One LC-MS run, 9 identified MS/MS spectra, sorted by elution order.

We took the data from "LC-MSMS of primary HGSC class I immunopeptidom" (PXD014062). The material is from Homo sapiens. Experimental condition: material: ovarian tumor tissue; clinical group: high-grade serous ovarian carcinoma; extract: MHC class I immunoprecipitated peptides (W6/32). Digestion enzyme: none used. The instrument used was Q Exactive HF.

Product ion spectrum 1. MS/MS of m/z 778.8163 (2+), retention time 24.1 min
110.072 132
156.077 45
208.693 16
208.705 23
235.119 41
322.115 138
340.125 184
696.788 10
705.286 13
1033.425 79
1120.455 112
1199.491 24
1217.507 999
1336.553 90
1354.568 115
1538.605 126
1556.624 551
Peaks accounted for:
m/z 1033.425: y9
m/z 1120.455: y10 +S
m/z 1217.507: y11 +P
m/z 1354.568: y12 +H
m/z 340.125: b3 +SDH
m/z 705.286: b13 2+
m/z 1199.491: y11-H2O
m/z 1336.553: y12-H2O
m/z 322.115: b3-H2O
m/z 1556.624: precursor
m/z 235.119: internal-HP
m/z 110.072: imm(H)
Match: SDHPSGGSYRDSYE [very likely]
Modifications: none; Bond coverage: 5 of 13; Stretches of unproven order: S1-D2, G6-Y13

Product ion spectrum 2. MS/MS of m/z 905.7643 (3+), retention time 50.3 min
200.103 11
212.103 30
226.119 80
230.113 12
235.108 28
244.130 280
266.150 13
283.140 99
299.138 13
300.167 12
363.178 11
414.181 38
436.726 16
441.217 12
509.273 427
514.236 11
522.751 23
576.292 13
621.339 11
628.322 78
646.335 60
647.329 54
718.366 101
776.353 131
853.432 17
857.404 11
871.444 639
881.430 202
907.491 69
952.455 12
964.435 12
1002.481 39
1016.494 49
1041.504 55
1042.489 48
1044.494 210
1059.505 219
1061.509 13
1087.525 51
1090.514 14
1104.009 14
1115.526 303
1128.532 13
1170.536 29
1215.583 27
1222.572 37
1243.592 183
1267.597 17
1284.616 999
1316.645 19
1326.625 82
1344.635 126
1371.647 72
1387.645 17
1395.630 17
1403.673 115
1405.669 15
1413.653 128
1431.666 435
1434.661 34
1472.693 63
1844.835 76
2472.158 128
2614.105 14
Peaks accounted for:
m/z 244.130: y2 +PQ
m/z 509.273: y5 +PPA
m/z 646.335: y6 +H
m/z 871.444: y8 +PQ
m/z 1002.481: y9 +M
m/z 1059.505: y10 +G
m/z 1284.616: y12 +PQ
m/z 1371.647: y13 +S
m/z 1472.693: y14 +T
m/z 576.292: b4
m/z 647.329: b5 +A
m/z 718.366: b6 +A
m/z 881.430: b7 +Y
m/z 441.217: b7 2+
m/z 1044.494: b8 +Y
m/z 522.751: b8 2+
m/z 1115.526: b9 +A
m/z 1243.592: b10 +Q
m/z 1344.635: b11 +T
m/z 1431.666: b12 +S
m/z 857.404: b15 2+ +PQG
m/z 1844.835: b16 +M
m/z 1104.009: b19 2+ +PQH
m/z 2472.158: b22 +PPA
m/z 226.119: y2-H2O
m/z 1042.489: y10-NH3
m/z 1170.536: y11-NH3
m/z 1267.597: y12-NH3
m/z 1061.509: y20-H2O 2+
m/z 514.236: b8-NH3 2+
m/z 1326.625: b11-H2O
m/z 1413.653: b12-H2O
m/z 853.432: a7
m/z 1016.494: a8
m/z 1316.645: a11
m/z 1403.673: a12
m/z 200.103: internal-QA
m/z 212.103: internal-QT-H2O
m/z 230.113: internal-QT
m/z 235.108: internal-AY
m/z 266.150: internal-PPA
m/z 283.140: internal-PQG
m/z 363.178: internal-PQH
m/z 414.181: internal-PQGM
m/z 628.322: internal-PQHPPA
Match: YRQQAAYYAQTSPQGMPQHPPAPQ [near certain]
Modifications: none; Bond coverage: 15 of 23; Species: Homo sapiens; Stretches of unproven order: Y1-Q4, P13-Q14, P17-Q18, P20-A22, P23-Q24

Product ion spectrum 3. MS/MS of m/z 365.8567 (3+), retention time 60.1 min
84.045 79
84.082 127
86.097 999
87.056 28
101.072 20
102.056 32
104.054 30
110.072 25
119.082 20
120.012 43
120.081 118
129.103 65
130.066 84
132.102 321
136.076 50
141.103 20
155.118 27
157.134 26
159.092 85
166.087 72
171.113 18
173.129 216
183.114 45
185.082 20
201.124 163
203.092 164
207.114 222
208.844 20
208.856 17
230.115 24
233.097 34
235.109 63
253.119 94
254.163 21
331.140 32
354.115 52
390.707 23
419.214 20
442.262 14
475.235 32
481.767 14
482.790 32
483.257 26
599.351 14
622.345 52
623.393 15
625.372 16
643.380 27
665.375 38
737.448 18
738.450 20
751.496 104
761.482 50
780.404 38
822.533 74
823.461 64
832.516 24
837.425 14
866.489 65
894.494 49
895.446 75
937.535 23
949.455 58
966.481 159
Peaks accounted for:
m/z 132.102: y1 +L
m/z 235.109: y2 +C
m/z 780.404: y7
m/z 390.707: y7 2+
m/z 895.446: y8 +D
m/z 201.124: b2 +TV
m/z 183.114: b2-H2O
m/z 173.129: a2
m/z 84.082: imm(K-NH3)
m/z 86.097: imm(L/I)
m/z 104.054: imm(M)
Match: TVDAM[+15.9949]KKACL [very likely]
Modifications: oxidation on M5; Bond coverage: 4 of 9; Stretches of unproven order: T1-V2, A4-A8

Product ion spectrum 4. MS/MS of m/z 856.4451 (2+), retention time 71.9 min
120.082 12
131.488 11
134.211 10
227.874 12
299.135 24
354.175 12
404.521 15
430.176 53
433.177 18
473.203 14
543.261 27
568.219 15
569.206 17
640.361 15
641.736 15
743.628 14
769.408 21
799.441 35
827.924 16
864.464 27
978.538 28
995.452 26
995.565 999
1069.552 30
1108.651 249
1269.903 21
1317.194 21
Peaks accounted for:
m/z 799.441: y7
m/z 995.565: y9 +PV
m/z 1108.651: y10 +L
m/z 769.408: y14 2+
m/z 473.203: b5
m/z 1069.552: b10
m/z 978.538: y9-NH3
m/z 299.135: internal-PSN
m/z 430.176: internal-PSNM
m/z 543.261: internal-PSNML
Match: SSPSNMLPVRPQTNAL [very likely]
Modifications: none; Bond coverage: 6 of 15; Species: Homo sapiens; Stretches of unproven order: P3-N5, P8-V9, P11-L16

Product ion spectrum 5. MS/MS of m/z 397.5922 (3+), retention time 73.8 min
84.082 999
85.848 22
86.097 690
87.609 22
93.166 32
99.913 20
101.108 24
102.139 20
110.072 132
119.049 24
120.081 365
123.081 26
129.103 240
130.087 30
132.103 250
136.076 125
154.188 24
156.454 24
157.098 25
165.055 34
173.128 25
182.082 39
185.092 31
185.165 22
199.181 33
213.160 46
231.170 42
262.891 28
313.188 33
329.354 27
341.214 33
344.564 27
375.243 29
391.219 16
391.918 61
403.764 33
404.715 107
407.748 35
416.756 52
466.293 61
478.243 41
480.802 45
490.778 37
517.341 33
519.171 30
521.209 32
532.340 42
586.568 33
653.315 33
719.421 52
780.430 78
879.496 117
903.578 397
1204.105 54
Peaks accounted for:
m/z 132.103: y1 +L
m/z 231.170: y2 +V
m/z 313.188: b3 +KPS
m/z 157.098: b3 2+
m/z 719.421: b7
m/z 480.802: b9 2+ +KL
m/z 213.160: y2-H2O
m/z 101.108: a1
m/z 391.918: precursor-NH3 3+
m/z 478.243: internal-PSGVH
m/z 84.082: imm(K-NH3)
m/z 86.097: imm(L/I)
m/z 110.072: imm(H)
Match: KPSGVHLKLVL [very likely]
Modifications: none; Bond coverage: 4 of 10; Species: Homo sapiens; Stretches of unproven order: K1-S3, G4-L7, K8-L9

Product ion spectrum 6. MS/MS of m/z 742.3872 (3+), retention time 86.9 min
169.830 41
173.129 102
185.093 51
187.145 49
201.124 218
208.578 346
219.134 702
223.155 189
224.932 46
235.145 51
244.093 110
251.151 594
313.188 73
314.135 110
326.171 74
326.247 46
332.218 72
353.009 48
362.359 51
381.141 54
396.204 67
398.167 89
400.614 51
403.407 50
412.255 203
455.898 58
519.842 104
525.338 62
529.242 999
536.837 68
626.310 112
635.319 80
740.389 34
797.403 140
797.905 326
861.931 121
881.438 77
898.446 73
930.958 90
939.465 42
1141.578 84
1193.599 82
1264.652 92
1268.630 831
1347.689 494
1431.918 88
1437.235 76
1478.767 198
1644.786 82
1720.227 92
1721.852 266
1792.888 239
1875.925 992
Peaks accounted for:
m/z 219.134: y2 +SL
m/z 332.218: y3 +I
m/z 251.151: b2 +HL
m/z 529.242: b4 +YD
m/z 1268.630: b11
m/z 1478.767: b13 +PL
m/z 797.403: b14 2+ +D
m/z 1721.852: b15 +Q
m/z 1792.888: b16 +A
m/z 201.124: y2-H2O
m/z 396.204: b3-H2O
m/z 626.310: b11-NH3 2+
m/z 1875.925: b17-H2O
m/z 223.155: a2
m/z 244.093: internal-DQ
m/z 326.171: internal-PLD
Match: HLYDPKLGTDQPLDQATISL [very likely]
Modifications: none; Bond coverage: 9 of 19; Species: Homo sapiens; Stretches of unproven order: H1-L2, Y3-D4, P5-Q11, P12-L13, S19-L20

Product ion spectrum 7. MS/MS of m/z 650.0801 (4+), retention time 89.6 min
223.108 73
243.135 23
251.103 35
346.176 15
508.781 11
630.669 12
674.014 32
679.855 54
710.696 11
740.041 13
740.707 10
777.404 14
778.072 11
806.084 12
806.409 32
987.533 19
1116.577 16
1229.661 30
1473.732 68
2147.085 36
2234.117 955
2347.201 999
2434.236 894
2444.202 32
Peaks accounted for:
m/z 987.533: y9
m/z 1116.577: y10 +E
m/z 1229.661: y11 +L
m/z 679.855: y12 2+ +E
m/z 1473.732: y13 +D
m/z 630.669: y16 3+ +RFL
m/z 2147.085: y18 +QE
m/z 2234.117: y19 +S
m/z 2347.201: y20 +I
m/z 2434.236: y21 +S
m/z 251.103: b2 +YS
m/z 346.176: b3-H2O
m/z 223.108: a2
m/z 243.135: internal-EL
Match: YSISQERFLDELEDEAKAARAR [very likely]
Modifications: none; Bond coverage: 10 of 21; Species: Homo sapiens; Stretches of unproven order: Q5-E6, R7-L9, D14-R22

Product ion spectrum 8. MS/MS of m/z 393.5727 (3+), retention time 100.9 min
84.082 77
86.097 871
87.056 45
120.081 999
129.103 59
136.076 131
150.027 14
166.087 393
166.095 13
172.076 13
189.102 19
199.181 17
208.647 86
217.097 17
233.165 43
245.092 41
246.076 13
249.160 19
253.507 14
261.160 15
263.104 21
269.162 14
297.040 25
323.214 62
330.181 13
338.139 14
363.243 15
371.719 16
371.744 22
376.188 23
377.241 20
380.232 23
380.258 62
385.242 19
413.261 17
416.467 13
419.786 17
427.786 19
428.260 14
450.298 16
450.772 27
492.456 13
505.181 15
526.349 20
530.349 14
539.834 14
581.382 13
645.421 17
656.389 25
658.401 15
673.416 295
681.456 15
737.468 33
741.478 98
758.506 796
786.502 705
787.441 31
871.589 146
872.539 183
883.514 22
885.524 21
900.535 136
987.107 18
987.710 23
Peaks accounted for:
m/z 166.087: y1 +F
m/z 413.261: b3 +KQR
m/z 526.349: b4 +L
m/z 673.416: b5 +F
m/z 786.502: b6 +I
m/z 450.298: b7 2+ +I
m/z 263.104: y2-NH3
m/z 376.188: y3-NH3
m/z 656.389: b5-NH3
m/z 385.242: b6-NH3 2+
m/z 645.421: a5
m/z 758.506: a6
m/z 233.165: internal-LF-CO
m/z 261.160: internal-LF
m/z 530.349: internal-RLFI
m/z 84.082: imm(K-NH3)
m/z 86.097: imm(L/I)
m/z 87.056: imm(N)
m/z 120.081: imm(F)
Match: KQRLFIINF [near certain]
Modifications: none; Bond coverage: 6 of 8; Species: Homo sapiens; Stretches of unproven order: K1-R3

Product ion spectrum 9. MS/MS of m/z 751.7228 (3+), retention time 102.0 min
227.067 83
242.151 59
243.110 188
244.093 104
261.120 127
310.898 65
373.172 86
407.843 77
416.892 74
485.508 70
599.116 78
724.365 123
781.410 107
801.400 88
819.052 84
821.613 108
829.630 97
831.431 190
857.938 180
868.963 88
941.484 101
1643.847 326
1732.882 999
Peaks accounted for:
m/z 261.120: y2 +QN
m/z 373.172: b4
m/z 724.365: b13 2+
m/z 831.431: b15 2+ +LT
m/z 1732.882: b16 +A
m/z 243.110: y2-H2O
m/z 244.093: y2-NH3
m/z 1643.847: b15-H2O
m/z 857.938: b16-H2O 2+
m/z 242.151: internal-LQ
Match: ASVDLKNTGREEFLTAFLQN [very likely]
Modifications: none; Bond coverage: 5 of 19; Species: Homo sapiens; Stretches of unproven order: A1-D4, L5-F13, L14-T15, F17-L18, Q19-N20